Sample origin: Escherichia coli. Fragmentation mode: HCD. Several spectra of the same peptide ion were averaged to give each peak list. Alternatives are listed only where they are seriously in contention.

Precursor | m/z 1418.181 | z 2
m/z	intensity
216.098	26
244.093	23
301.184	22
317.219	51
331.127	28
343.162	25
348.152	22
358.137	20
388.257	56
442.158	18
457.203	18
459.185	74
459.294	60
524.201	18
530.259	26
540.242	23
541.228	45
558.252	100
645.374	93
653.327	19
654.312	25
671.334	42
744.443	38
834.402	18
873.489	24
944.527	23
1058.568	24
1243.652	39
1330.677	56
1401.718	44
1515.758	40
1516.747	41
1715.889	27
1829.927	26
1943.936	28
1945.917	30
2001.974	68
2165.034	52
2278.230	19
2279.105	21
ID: TNDQVIYGN[Deamidated]NSLNASGQNAEVWAAGLK
Assignment confidence: likely
Other candidates: TNDQVIYGNN[Deamidated]SLNASGQNAEVWAAGLK (unlikely)
The site of the modification is ambiguous.
Assigned peaks (top candidate):
- b2, 216.098
- int DQ, 244.093
- y3, 317.219
- b3, 331.127
- int DQV, 343.162
- int NDQ, 358.137
- y4, 388.257
- b4-NH3, 442.158
- int NDQV, 457.203
- b4, 459.185
- y5, 459.294
- a5, 530.259
- b5-H2O, 540.242
- b5-NH3, 541.228
- b5, 558.252
- y6, 645.374
- b6-H2O, 653.327
- b6-NH3, 654.312
- b6, 671.334
- y7, 744.443
- b7, 834.402
- y8, 873.489
- y9, 944.527
- y10, 1058.568
- y12, 1243.652
- y13, 1330.677
- y14, 1401.718
- y15, 1515.758
- y15 iso1, 1516.747
- y17, 1715.889
- y18, 1829.927
- y20, 2001.974
- y21, 2165.034